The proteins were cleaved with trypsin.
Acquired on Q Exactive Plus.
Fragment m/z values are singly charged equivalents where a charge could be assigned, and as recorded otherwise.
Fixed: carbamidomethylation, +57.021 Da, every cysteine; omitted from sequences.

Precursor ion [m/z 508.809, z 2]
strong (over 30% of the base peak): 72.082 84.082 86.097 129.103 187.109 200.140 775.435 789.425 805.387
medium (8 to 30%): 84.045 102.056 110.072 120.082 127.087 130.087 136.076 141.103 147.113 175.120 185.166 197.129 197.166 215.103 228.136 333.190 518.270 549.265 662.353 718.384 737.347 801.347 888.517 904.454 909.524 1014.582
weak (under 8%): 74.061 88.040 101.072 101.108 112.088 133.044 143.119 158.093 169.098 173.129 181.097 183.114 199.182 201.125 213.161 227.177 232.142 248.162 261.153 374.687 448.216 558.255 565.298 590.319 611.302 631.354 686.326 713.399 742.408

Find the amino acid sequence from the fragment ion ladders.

Taking the precursor at m/z 508.809 with its charge of 2+, we get a neutral mass of 1015.603 Da.

Stepping through the y ions from the C-terminus, beginning from water plus a proton (19.018):
y1 175.120: +156.102 = R
y2 232.142: +57.022 = G
y3 333.190: +101.048 = T
y4 448.216: +115.026 = D
y5 549.265: +101.049 = T
y6 662.353: +113.088 = L/I
y7 775.435: +113.082 = L/I
y8 888.517: +113.082 = L/I
The gap from the last y ion to the whole peptide (MH+) is 128.09, which corresponds to K

Answer: the peptide is KLLLTDTGR, with calculated mass 1015.603 Da. The masses do not tell L from I, so that choice is not read from the ladders.

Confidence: very strong, 99%
Peak identities:
| m/z | ion |
|---|---|
| 86.097 | imm L/I |
| 84.082 | imm K-NH3 |
| 775.435 | y7 |
| 175.120 | y1 |
| 888.517 | y8 |
| 662.353 | y6 |
| 549.265 | y5 |
| 333.190 | y3 |
| 74.061 | imm T |
| 448.216 | y4 |
| 88.040 | imm D |
| 101.108 | a1 |
| 232.142 | y2 |
| 112.088 | imm R-NH3 |
| 158.093 | y1-NH3 |